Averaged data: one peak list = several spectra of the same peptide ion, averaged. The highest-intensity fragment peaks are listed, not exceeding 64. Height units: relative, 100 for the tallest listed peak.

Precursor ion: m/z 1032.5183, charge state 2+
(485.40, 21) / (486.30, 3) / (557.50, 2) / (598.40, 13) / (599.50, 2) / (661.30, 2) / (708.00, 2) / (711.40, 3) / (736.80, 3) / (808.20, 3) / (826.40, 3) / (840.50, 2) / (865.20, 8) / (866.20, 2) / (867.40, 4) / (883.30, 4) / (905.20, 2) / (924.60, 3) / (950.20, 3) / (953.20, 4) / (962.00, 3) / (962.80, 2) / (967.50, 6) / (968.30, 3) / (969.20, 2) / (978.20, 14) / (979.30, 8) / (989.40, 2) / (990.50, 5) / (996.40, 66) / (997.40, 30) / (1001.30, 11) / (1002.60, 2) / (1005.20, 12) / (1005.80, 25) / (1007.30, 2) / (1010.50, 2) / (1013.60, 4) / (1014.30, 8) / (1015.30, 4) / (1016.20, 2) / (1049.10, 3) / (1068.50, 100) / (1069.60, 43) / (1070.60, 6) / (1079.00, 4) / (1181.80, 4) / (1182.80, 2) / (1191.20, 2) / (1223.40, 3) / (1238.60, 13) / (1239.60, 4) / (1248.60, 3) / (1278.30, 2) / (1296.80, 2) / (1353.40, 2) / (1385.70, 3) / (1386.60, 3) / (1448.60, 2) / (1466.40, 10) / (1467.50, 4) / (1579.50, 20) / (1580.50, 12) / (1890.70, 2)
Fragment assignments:
- 485.40: y4
- 598.40: y5
- 599.50: y5 isotope
- 661.30: b5-H2O
- 711.40: y6
- 808.20: b6-H2O
- 826.40: b6
- 840.50: y7
- 865.20: b7-H2O
- 866.20: b7-H2O isotope
- 883.30: b7
- 978.20: b8-H2O
- 979.30: b8-H2O isotope
- 996.40: b8
- 997.40: b8 isotope
- 1068.50: y9
- 1069.60: y9 isotope
- 1238.60: y11
- 1239.60: y11 isotope
- 1353.40: b11
- 1385.70: y12
- 1386.60: y12 isotope
- 1448.60: b12-H2O
- 1466.40: b12
- 1467.50: b12 isotope
- 1579.50: b13
- 1580.50: b13 isotope
Matches:
1. ELC[Carbamidomethyl]EFFGIPMEILPNVR (99%)
Mods: carbamidomethylation on C3 | Elemental formula: C94H146N22O26S2 | Matched intensity: 72% | Bond coverage: 8 of 16

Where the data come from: In terms of species, the sample is from Rattus norvegicus. The method of fragmentation was CID. Fragment masses are of low resolution, good to about 0.5 m/z.